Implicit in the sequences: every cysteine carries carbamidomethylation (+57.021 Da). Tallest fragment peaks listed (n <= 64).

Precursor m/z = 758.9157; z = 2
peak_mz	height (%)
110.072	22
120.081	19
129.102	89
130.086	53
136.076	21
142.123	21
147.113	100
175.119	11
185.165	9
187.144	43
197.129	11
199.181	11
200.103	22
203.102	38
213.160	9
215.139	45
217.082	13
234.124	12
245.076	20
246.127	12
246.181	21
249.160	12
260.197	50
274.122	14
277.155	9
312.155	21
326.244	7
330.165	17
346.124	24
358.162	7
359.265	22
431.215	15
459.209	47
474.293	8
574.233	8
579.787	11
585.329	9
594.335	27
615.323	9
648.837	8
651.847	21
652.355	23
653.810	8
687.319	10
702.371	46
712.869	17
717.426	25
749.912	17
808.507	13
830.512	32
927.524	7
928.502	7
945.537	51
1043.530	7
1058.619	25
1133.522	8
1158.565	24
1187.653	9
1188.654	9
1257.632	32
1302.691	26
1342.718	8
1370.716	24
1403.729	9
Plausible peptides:
1. ITDEIDLSRDVLK, 99%
Molecular formula: C65H113N17O24 | Intensity explained: 77% | Protein: Zinc finger ZPR1-type domain-containing protein (NEMVEDRAFT_v1g186301, A7S6J5) | Location: 298-310 | Observed mass: 1515.817 Da | Order taken from the database: S8-R9
Fragment assignments:
  147.113 y1
  260.197 y2
  359.265 y3
  474.293 y4
  717.426 y6
  830.512 y7
  945.537 y8
  1058.619 y9
  1187.653 y10
  594.335 y10(2+)
  1302.691 y11
  651.847 y11(2+)
  1403.729 y12
  702.371 y12(2+)
  215.139 b2
  330.165 b3
  459.209 b4
  687.319 b6
  1043.530 b9
  1158.565 b10
  579.787 b10(2+)
  1257.632 b11
  1370.716 b12
  129.102 y1-H2O
  130.086 y1-NH3
  927.524 y8-H2O
  928.502 y8-NH3
  585.329 y10-H2O(2+)
  197.129 b2-H2O
  312.155 b3-H2O
  187.144 a2
  431.215 a4
  1342.718 a12
  749.912 precursor-H2O(2+)
  185.165 int(VL-CO)
  213.160 int(VL)
  217.082 int(TD)
  245.076 int(DE)
  346.124 int(TDE)
  358.162 int(DEI)
  652.355 y11(2+) 13C
  1188.654 y10 13C

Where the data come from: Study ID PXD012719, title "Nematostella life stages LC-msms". organism=Nematostella vectensis. Digestion was done with trypsin. Fragment spectra were generated by HCD and measured on Q Exactive.